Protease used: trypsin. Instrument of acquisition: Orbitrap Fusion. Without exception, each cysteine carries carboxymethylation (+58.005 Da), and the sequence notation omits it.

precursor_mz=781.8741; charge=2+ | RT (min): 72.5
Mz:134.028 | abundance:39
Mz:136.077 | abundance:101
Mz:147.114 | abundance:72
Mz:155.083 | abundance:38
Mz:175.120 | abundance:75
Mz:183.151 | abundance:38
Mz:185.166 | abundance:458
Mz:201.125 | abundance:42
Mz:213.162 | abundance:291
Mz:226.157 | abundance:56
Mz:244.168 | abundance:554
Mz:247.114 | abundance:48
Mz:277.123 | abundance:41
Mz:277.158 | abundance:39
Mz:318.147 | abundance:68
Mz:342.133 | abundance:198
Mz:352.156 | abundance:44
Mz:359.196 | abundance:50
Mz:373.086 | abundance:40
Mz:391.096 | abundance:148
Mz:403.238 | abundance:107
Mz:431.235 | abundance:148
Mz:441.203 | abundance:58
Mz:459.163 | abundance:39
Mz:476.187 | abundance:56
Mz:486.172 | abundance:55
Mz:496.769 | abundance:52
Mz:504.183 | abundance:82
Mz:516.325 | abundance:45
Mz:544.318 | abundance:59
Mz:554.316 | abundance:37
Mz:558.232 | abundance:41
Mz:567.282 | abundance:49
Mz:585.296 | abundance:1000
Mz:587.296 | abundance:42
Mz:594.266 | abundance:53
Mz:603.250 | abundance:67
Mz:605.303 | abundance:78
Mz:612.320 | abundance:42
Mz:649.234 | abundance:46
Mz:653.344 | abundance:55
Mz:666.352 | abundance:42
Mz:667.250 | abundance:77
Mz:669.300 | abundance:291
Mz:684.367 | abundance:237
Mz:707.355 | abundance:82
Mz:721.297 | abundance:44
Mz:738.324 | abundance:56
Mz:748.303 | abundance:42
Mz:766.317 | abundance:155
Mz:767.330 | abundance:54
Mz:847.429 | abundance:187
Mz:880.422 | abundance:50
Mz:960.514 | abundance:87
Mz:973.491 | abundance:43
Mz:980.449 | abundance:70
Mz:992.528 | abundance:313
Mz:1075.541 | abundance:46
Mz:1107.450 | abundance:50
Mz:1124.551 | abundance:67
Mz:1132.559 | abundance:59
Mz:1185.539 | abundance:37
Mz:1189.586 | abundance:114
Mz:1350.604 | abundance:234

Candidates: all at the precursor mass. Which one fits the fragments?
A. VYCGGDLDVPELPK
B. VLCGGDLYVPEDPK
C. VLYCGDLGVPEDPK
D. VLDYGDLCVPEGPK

Answer: B

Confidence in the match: near certain
Marked peaks:
585.296 → y(5)+
244.168 → y(2)+
185.166 → a(2)+
213.162 → b(2)+
684.367 → y(6)+
1350.604 → y(12)+
342.133 → int(PED)
847.429 → y(7)+
391.096 → int(CGGD)
1189.586 → y(11)+
136.077 → imm Y
960.514 → y(8)+
147.114 → y(1)+
603.250 → b(6)+
1132.559 → y(10)+
441.203 → int(VPED)
226.157 → y(2)-H2O+
359.196 → y(3)+
567.282 → y(5)-H2O+
1075.541 → y(9)+
666.352 → y(6)-H2O+
277.158 → int(LY)